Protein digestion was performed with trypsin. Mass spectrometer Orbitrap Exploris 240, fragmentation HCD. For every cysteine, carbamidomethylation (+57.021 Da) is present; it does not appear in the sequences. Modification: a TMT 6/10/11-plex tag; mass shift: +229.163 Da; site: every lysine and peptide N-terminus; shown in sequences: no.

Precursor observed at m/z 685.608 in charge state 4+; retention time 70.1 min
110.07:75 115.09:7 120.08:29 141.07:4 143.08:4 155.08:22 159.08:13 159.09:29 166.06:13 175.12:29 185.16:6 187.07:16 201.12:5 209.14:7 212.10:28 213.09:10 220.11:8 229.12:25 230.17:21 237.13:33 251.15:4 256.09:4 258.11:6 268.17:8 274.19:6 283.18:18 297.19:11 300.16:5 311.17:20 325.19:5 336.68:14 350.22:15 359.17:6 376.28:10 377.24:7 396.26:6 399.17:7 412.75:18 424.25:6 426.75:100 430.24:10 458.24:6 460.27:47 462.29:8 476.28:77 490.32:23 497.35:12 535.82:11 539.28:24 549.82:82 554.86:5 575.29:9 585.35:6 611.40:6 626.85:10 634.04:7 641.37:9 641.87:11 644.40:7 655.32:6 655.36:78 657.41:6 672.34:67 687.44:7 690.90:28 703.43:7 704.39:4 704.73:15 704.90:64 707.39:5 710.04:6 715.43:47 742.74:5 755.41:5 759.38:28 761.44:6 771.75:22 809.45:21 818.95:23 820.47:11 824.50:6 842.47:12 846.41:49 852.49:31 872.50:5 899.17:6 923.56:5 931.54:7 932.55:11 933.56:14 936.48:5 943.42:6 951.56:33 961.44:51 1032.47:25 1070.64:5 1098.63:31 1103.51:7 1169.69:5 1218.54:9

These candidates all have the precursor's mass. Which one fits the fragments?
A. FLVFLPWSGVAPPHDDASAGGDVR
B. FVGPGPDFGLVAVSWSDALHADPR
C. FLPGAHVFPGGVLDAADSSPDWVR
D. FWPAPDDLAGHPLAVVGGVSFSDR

Answer: C
The counts of b and y ions that match are 4 for A, 3 for B, 27 for C and 2 for D.

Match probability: 0.99
What each peak is:
immonium H	110.07
int. AA-CO	115.09
immonium F	120.08
int. AA	143.08
int. PG	155.08
int. DA-CO	159.08
immonium W	159.09
y1	175.12
int. DA	187.07
int. LD-CO	201.12
int. HV-CO	209.14
int. PGG	212.10
int. PD	213.09
int. LD	229.12
tag ion	230.17
int. HV	237.13
int. DAA	258.11
int. LPG	268.17
y2	274.19
int. LDA	300.16
int. PGGV	311.17
y5++	336.68
int. FPGG	359.17
b1	377.24
int. PDW	399.17
int. PGGVL	424.25
b6++	426.75
y3	460.27
b7++	476.28
b2	490.32
int. PGGVLD	539.28
b8++	549.82
y4	575.29
b10++	626.85
b4	644.40
y5-NH3	655.32
b11++	655.36
y5	672.34
a5	687.44
b12++	704.90
b5	715.43
y6	759.38
b13++	761.44
b14++	818.95
a6	824.50
y7	846.41
b6	852.49
a7	923.56
b7-H2O	933.56
y8-H2O	943.42
b7	951.56
y8	961.44
y9	1032.47
a8	1070.64
b8	1098.63
y10	1103.51
y11	1218.54